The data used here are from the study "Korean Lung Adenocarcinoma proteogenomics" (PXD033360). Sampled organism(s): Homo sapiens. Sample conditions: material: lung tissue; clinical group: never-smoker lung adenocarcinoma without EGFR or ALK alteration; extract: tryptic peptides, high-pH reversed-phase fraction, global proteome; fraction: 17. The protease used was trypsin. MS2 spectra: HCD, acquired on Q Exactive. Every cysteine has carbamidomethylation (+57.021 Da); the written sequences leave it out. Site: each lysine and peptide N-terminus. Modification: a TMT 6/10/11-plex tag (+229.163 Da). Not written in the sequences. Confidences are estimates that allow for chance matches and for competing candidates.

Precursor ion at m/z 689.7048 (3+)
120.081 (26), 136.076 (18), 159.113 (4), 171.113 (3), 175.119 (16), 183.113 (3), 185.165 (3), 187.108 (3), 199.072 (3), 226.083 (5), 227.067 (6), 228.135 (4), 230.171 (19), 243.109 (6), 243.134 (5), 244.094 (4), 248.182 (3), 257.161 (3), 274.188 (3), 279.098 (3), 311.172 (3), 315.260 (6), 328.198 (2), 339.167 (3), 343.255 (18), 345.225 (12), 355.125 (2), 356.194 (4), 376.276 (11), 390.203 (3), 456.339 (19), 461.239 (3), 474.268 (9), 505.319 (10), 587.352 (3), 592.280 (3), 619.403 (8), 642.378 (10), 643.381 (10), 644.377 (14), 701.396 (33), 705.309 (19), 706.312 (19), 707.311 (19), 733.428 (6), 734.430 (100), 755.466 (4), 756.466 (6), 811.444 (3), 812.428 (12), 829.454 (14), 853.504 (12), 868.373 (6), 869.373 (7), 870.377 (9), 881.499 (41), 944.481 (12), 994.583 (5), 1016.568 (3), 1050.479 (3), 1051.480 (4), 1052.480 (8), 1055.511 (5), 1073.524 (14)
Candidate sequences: {"LIYDFIEDQGGLEAVR": "99%"}
Modifications: only the fixed ones
Chemical formula: C91[13C]4H148N21[15N]O29
Precursor error: +1.9 ppm
Share of listed intensity explained: 70%
Cleavages seen: 15 of 15
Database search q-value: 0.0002
Source protein: Actin nucleation-promoting factor WAS (WAS, P42768)
Measured neutral mass: 2066.093 Da
Order taken from the database: none
Peak assignments:
734.430 → b4
881.499 → b5
701.396 → y7
120.081 → imm F
456.339 → b2
230.171 → tag ion
136.076 → imm Y
343.255 → b1
175.119 → y1
644.377 → y6
1073.524 → y10
829.454 → y8
944.481 → y9
345.225 → y3
853.504 → a5
812.428 → y8-NH3
474.268 → y4
619.403 → b3
315.260 → a1
243.109 → int(QGG)
994.583 → b6
1055.511 → y10-H2O
243.134 → int(IE)
244.094 → int(DQ)
228.135 → int(GGL)
356.194 → int(QGGL)
587.352 → y5
390.203 → int(FIE)
257.161 → y2-NH3
279.098 → int(YD)
811.444 → y8-H2O
274.188 → y2
171.113 → int(GL)
328.198 → y3-NH3